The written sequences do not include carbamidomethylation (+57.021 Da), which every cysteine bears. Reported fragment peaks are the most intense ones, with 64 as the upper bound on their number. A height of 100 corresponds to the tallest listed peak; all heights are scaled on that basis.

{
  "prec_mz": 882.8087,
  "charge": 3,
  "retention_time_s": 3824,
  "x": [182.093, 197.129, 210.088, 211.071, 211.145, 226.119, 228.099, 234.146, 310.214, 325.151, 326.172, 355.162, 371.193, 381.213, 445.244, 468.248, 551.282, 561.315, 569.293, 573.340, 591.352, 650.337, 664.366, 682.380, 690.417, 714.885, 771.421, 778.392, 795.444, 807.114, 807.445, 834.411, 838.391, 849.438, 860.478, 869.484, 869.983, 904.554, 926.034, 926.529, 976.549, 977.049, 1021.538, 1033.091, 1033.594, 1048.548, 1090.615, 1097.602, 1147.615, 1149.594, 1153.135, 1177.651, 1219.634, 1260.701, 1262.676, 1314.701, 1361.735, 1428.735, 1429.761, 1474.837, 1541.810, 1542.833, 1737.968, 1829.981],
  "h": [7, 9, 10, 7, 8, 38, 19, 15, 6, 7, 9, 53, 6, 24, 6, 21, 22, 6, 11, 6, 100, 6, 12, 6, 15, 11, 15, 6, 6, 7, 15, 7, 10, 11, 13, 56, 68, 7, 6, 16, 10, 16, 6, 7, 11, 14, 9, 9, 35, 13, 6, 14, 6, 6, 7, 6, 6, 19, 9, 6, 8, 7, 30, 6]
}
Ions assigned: 234.146 [y2+ +SK], 381.213 [y3+ +F], 591.352 [y5+ +PL], 690.417 [y6+ +V], 904.554 [y8+ +TI], 1033.594 [y9+ +E], 1090.615 [y10+ +G], 1177.651 [y11+ +S], 1314.701 [y12+ +H], 1428.735 [y14+ +GG], 714.885 [y14++], 771.421 [y15++ +I], 1737.968 [y17+ +PV], 869.484 [y17++], 926.034 [y18++ +I], 976.549 [y19++ +T], 1033.091 [y20++ +L], 1097.602 [y21++ +E], 807.114 [y23+++ +PQ], 228.099 [b2+ +[Acetyl]-AN], 325.151 [b3+ +P], 573.340 [y5-H2O+], 860.478 [y17-H2O++], 1153.135 [y22-NH3++], 210.088 [b2-H2O+], 211.071 [b2-NH3+], 197.129 [internal-PV], 211.145 [internal-IP], 226.119 [internal-PQ], 310.214 [internal-IPV], 355.162 [internal-PQE], 371.193 [internal-QEL], 445.244 [internal-PLFS], 468.248 [internal-PQEL], 561.315 [internal-PVIGGH], 569.293 [internal-PQELT], 682.380 [internal-PQELTI], 807.445 [y23+++ 13C], 869.983 [y17++ 13C], 977.049 [y19++ 13C]
Proposed sequence: [Acetyl]-ANPQELTIPVIGGHSGETIVPLFSK
Confidence in the match: 75%

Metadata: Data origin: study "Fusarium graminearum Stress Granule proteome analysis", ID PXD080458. The sample analysed here came from Fusarium graminearum. Recorded for this sample: extract: stress granule-enriched fraction. Protein digestion was performed with trypsin. For these measurements the instrument was Q Exactive.